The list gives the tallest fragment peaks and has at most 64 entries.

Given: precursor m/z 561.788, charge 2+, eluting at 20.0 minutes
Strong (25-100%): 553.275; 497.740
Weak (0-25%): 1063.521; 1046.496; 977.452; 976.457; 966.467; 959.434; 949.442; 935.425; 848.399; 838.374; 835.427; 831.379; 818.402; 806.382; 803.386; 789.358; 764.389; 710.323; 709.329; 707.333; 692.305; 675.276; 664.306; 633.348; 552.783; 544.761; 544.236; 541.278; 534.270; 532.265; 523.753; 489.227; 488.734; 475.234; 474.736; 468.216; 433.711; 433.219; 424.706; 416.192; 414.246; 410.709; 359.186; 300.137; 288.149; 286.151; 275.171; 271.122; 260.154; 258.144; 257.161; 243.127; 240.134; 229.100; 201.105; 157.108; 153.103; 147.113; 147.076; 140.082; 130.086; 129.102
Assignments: y1-H2O (129.10), y1-NH3 (130.09), y1 (147.11), y2-H2O (257.16), y2-NH3 (258.14), a2 (260.15), b2-NH3 (271.12), y2 (275.17), b2 (288.15), b3 (359.19), y3-NH3 (414.25), b7-NH3++ (416.19), b7++ (424.71), b8++ (488.73), b5-NH3 (544.24), p-H2O++ (552.78), p-NH3++ (553.28), y5 (633.35), a6 (664.31), b6-NH3 (675.28), b6 (692.31), y6 (764.39), y7-NH3 (818.40), b7-NH3 (831.38), y7 (835.43), b7 (848.40), y8-NH3 (949.44), b8-NH3 (959.43), y8 (966.47), b8 (976.46), b8 iso1 (977.45)
Rank 1: RMAMAMRQK
Match confidence: 0.99
Modifications: none | Elemental formula: C44H83N17O11S3 | Matched intensity: 42% | Bond coverage: 7 of 8 | Order not fixed by the main ion series: A5-M6

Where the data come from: Proteins were digested with trypsin. Fragmentation was carried out by HCD, with Orbitrap Exploris 480 as the instrument.